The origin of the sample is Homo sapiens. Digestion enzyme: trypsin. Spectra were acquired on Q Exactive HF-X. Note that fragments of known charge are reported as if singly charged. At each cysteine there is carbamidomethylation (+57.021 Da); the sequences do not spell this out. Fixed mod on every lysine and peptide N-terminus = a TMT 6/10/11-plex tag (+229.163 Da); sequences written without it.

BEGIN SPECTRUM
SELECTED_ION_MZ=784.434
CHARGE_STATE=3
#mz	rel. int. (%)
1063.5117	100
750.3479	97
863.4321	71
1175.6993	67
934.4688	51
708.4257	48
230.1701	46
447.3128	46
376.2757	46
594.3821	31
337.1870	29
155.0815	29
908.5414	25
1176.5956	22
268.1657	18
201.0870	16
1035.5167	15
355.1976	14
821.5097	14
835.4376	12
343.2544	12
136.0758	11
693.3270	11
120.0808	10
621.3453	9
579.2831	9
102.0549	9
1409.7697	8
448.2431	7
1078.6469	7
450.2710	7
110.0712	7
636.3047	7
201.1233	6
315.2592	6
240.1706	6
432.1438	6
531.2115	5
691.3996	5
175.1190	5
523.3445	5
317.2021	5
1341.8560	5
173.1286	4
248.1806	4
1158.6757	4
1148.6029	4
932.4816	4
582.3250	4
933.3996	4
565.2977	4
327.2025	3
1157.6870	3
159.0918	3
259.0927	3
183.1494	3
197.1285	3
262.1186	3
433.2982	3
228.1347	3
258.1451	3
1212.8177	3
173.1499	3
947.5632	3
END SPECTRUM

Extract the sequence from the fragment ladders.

A neutral mass of 2350.280 Da follows from the precursor at m/z 784.434 with charge 3+.

The y ladder begins at 19.018 (water plus a proton) and is read from the C-terminus:
y1 376.2757: +357.2579 = K(+229.16)
y2 447.3128: +71.0371 = A
y3 594.3821: +147.0693 = F
y4 708.4257: +114.0436 = N
y5 821.5097: +113.0840 = L/I
y6 908.5414: +87.0317 = S
y8 1078.6469: +170.1055 = a gap (could be A + V, or G + L/I, in either order)
y9 1175.6993: +97.0524 = P
The whole peptide (MH+) lies 1175.59 above the last y ion, matching residues not identified by this step

From the N-terminus, the b series, with one proton (1.007) as its origin:
b1 317.2021: +316.1948 = S with the terminal +229.16
b2 448.2431: +131.0410 = M
b3 579.2831: +131.0400 = M
b4 636.3047: +57.0216 = G
b5 693.3270: +57.0223 = G
b6 750.3479: +57.0209 = G
b7 863.4321: +113.0842 = L/I
b8 934.4688: +71.0367 = A
b9 1063.5117: +129.0429 = E
b10 1176.5956: +113.0839 = L/I

These singly charged ions give only part of the sequence: SMMGGGLAELP[gap 170.1055]SLNFAK. L is written for L/I.

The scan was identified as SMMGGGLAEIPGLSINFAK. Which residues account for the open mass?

- GL: calculated 170.106, observed 170.1055
The peptide's calculated mass is 2350.279 Da.

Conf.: secure
Identified fragments: immonium E = 102.0549 | immonium F = 120.0808 | internal PG = 155.0815 | internal LS-CO = 173.1286 | internal AE = 201.0870 | internal LS = 201.1233 | internal IN = 228.1347 | cleaved tag = 230.1701 | internal GLS = 258.1451 | internal NF = 262.1186 | internal IPG = 268.1657 | b1 = 317.2021 | internal PGLS = 355.1976 | y1 = 376.2757 | y2 = 447.3128 | b2 = 448.2431 | b3 = 579.2831 | internal PGLSIN = 582.3250 | y3 = 594.3821 | b4 = 636.3047 | y4-NH3 = 691.3996 | b5 = 693.3270 | y4 = 708.4257 | b6 = 750.3479 | y5 = 821.5097 | a7 = 835.4376 | b7 = 863.4321 | y6 = 908.5414 | b8 = 934.4688 | a9 = 1035.5167 | b9 = 1063.5117 | y8 = 1078.6469 | a10 = 1148.6029 | y9-H2O = 1157.6870 | y9-NH3 = 1158.6757 | y9 = 1175.6993 | b10 = 1176.5956